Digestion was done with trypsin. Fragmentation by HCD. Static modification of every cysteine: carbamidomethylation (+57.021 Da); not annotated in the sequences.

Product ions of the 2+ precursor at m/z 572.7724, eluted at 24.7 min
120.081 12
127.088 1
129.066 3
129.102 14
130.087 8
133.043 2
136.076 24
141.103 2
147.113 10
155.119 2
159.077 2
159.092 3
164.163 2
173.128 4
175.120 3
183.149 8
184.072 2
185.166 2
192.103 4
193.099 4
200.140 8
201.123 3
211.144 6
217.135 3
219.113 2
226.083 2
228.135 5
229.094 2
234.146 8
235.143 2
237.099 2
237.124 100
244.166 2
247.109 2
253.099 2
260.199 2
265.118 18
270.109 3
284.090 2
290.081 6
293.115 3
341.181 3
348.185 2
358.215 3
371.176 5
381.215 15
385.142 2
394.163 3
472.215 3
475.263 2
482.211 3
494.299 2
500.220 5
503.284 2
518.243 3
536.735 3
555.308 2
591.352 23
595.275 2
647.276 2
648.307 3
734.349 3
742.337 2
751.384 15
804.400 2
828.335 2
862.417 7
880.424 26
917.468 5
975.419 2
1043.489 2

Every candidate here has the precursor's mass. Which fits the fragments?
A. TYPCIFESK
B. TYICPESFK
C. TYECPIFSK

TYECPIFSK, listed as C. How many b and y ions match? 5 for A, 5 for B and 10 for C.

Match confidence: very high
Peak assignments: 147.11 y1, 234.15 y2, 381.22 y3, 494.30 y4, 591.35 y5, 751.38 y6, 880.42 y7, 1043.49 y8, 265.12 b2, 394.16 b3, 129.10 y1-H2O, 130.09 y1-NH3, 862.42 y7-H2O, 247.11 b2-H2O, 237.12 a2, 183.15 internal PI-CO, 211.14 internal PI, 290.08 internal EC, 293.12 internal YE, 358.22 internal PIF, 371.18 internal CPI, 500.22 internal ECPI, 518.24 internal CPIF, 120.08 immonium F, 133.04 immonium C(cam), 136.08 immonium Y